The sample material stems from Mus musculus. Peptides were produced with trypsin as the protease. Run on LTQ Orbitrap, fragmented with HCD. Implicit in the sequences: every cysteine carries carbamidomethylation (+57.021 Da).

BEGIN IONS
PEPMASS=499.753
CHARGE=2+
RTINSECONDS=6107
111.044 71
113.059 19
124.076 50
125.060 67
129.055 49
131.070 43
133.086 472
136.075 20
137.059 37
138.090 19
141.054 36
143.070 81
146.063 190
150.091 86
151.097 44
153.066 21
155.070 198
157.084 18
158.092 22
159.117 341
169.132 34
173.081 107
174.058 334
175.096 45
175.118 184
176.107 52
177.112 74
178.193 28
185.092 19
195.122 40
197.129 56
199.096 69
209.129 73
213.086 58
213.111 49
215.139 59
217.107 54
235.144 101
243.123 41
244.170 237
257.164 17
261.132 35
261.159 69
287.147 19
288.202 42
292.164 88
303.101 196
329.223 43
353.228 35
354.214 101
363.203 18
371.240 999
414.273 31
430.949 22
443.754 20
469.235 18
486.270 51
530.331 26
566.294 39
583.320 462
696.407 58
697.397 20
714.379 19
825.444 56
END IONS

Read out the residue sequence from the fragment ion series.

The precursor appears at m/z 499.753 with charge 2+; its neutral mass is 997.491 Da.

y series, C-terminal residue first, counted from water plus a proton (19.018):
y1 175.118: +156.100 = R
y3 371.240: +196.122 = a gap consistent with P + V
y4 486.270: +115.030 = D
y5 583.320: +97.050 = P
y6 696.407: +113.087 = L/I
y7 825.444: +129.037 = E
Taking the last y ion from MH+ leaves 173.05 = M with the terminal +42.01

b series (read from the N-terminus; start 1.007, a proton):
b1 174.058: +173.051 = M with the terminal +42.01
b2 303.101: +129.043 = E

What the steps support is (+42.01)-MELPD<gap 196.122>R; they leave the rest open. L = Leu or Ile.

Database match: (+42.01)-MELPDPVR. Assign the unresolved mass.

Gap 196.122 -> PV (196.121)
Total: 997.490 Da calculated, 997.491 Da from the precursor.

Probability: 99%
Peak assignments: 146.06: a(1), 158.09: y(1)-NH3, 169.13: int(PV-CO), 174.06: b(1), 175.12: y(1), 185.09: int(PD-CO), 197.13: int(PV), 213.09: int(PD), 257.16: y(2)-NH3, 292.16: y(5)++, 303.10: b(2), 353.23: y(3)-H2O, 354.21: y(3)-NH3, 371.24: y(3), 486.27: y(4), 566.29: y(5)-NH3, 583.32: y(5), 696.41: y(6), 825.44: y(7)